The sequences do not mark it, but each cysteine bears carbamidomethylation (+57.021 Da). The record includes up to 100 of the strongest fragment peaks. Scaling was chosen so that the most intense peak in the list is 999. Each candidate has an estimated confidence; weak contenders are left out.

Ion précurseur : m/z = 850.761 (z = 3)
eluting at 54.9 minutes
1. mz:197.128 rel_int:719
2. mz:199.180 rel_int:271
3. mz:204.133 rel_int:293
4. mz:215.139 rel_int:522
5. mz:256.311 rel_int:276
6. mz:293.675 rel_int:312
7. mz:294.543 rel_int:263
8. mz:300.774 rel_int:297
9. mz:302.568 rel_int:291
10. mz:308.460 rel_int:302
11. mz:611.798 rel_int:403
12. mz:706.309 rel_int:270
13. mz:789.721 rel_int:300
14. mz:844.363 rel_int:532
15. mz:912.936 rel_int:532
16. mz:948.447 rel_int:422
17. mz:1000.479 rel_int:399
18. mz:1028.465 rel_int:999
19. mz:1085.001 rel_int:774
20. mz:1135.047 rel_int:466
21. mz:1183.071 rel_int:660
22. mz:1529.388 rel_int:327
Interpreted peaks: [(1028.465, "y17 2+"), (1085.001, "y18 2+"), (1183.071, "y20 2+"), (912.936, "y15 2+"), (948.447, "y16 2+"), (611.798, "y10 2+")]
Proposed sequence: GKPVICATQMLESMTYNPRPTR
P(correct): 90%
Chemical formula: C108H180N32O33S3
Intensity explained: 39%
Backbone bonds with an ion: 6 of 21
Protein: Pyruvate kinase (ASPBRDRAFT_29814, A0A1L9UMT3)
Position in protein: 305-326
Protein's organism: Aspergillus brasiliensis
Neutral mass: 2549.261 Da

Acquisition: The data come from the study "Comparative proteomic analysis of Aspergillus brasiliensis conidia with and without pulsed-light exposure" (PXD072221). Species of origin: Aspergillus brasiliensis CBS 101740. Experimental condition: strain: CBS 101740; material: conidia; treatment: untreated control; dose: 0 J/cm2. Enzymatic digestion was performed using trypsin. MS/MS acquired on Q Exactive HF.